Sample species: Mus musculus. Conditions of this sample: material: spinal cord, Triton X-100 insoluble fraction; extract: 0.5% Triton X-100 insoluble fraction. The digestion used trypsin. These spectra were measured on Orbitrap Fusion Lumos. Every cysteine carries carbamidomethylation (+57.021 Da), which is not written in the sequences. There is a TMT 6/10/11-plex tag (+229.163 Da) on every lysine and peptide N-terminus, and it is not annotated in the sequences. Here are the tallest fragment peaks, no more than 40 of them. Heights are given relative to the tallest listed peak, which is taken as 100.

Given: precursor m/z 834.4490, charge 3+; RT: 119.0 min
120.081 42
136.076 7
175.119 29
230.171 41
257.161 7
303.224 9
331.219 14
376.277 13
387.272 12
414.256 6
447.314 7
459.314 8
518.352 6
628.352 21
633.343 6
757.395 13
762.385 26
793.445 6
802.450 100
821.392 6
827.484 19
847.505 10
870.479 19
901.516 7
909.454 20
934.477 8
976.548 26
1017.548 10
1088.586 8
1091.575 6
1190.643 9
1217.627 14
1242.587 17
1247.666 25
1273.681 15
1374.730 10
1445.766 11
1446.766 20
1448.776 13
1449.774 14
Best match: SSASAEFFADIALAPM(ox)EAAK
Est. probability: 80%
Lower-ranked matches: SSASAEFFADIALAP(ox)MEAAK (10%)
Positional isomers that this scan does not fully resolve.
Protein: Solute carrier family 25 member 3 (Slc25a3, Q8VEM8)
Protein positions: 163-182
What each peak is, assuming the first: 376.277 [y1], 447.314 [y2], 518.352 [y3], 633.343 [b5], 762.385 [b6], 909.454 [b7], 1242.587 [b10], 827.484 [y6-CH4SO], 120.081 [immonium F], 230.171 [whole tag]